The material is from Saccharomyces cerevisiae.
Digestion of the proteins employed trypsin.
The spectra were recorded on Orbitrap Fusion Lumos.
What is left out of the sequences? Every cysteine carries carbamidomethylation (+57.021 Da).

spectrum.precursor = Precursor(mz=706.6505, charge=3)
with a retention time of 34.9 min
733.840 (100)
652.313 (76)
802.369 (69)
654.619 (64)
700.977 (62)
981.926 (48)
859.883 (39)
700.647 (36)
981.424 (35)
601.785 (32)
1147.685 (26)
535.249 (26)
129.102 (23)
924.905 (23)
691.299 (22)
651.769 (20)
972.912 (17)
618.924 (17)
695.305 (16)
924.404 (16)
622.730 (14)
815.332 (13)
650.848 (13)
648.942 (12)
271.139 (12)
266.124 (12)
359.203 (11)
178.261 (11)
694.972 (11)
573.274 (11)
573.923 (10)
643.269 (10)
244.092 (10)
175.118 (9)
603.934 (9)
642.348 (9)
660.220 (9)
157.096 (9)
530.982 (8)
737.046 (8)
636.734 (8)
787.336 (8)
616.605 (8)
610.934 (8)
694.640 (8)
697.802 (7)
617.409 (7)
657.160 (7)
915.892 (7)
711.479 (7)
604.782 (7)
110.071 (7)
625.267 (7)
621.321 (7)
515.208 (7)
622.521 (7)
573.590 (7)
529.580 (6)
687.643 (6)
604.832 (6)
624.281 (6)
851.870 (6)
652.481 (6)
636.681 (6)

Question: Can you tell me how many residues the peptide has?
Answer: The peptide has 20 residues.

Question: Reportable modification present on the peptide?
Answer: Modifications to report: none.

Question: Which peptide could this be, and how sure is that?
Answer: GVNEDHYTGGGSSNNNRPSR (high)

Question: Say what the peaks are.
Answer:
  175.118 y(1)
  359.203 y(3)
  573.274 y(11)^2
  601.785 y(12)^2
  652.313 y(13)^2
  733.840 y(14)^2
  802.369 y(15)^2
  859.883 y(16)^2
  924.404 y(17)^2
  616.605 y(17)^3
  981.424 y(18)^2
  654.619 y(18)^3
  687.643 y(19)^3
  157.096 b(2)
  271.139 b(3)
  515.208 b(5)
  815.332 b(7)
  915.892 y(17)-17^2
  972.912 y(18)-17^2
  129.102 a(2)
  787.336 a(7)
  700.647 p-18^3
  700.977 p-17^3
  244.092 internal NE
  110.071 imm. H
  924.905 y(17)^2 isotope
  981.926 y(18)^2 isotope